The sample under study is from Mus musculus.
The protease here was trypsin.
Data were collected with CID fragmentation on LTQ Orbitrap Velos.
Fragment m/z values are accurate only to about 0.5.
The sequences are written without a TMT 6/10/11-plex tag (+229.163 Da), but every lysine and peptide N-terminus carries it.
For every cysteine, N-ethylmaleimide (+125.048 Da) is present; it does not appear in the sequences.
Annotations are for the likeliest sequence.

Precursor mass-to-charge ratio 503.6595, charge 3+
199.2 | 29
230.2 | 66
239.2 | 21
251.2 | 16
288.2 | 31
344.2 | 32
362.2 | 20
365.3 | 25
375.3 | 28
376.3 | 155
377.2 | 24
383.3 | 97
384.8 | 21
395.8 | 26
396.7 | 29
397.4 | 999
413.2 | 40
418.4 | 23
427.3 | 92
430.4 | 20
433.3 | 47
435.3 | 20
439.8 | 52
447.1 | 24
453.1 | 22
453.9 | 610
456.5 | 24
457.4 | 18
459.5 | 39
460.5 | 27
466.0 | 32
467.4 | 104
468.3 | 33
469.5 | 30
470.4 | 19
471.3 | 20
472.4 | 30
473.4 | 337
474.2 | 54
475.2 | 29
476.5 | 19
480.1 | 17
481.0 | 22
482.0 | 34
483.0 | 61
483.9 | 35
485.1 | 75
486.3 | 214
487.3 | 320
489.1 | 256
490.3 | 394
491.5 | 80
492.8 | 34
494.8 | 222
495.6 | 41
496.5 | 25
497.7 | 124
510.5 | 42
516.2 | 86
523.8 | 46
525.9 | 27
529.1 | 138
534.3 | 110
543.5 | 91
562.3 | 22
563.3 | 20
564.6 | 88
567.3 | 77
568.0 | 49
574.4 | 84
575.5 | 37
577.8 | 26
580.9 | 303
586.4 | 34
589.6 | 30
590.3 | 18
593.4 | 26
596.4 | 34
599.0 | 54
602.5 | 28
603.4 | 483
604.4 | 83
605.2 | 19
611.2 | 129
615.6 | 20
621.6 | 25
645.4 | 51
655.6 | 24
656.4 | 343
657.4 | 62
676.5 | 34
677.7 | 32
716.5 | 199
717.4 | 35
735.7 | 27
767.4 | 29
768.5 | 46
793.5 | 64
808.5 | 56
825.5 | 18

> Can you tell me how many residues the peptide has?
9 amino acid residues.

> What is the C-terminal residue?
Lysine (K)

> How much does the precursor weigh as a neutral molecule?
1507.957 Da, from (m/z − 1.00728) × 3.

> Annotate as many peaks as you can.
[(376.3, "y1 +K"), (490.3, "y2 +N"), (603.4, "y3 +L"), (716.5, "y4 +L"), (427.3, "y5++ +H"), (543.5, "b3 +EAL"), (656.4, "b4 +L"), (793.5, "b5 +H"), (397.4, "b5++"), (453.9, "b6++ +L"), (497.7, "parent-H2O+++"), (377.2, "y1 M+1"), (491.5, "y2 M+1"), (604.4, "y3 M+1"), (657.4, "b4 M+1"), (717.4, "y4 M+1")]

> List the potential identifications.
EALLHLLNK [99%]

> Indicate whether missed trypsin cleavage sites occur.
Missed sites: 0.

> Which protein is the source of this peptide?
Zinc finger FYVE domain-containing protein 26 (Zfyve26, Q5DU37), residues 2178 to 2186.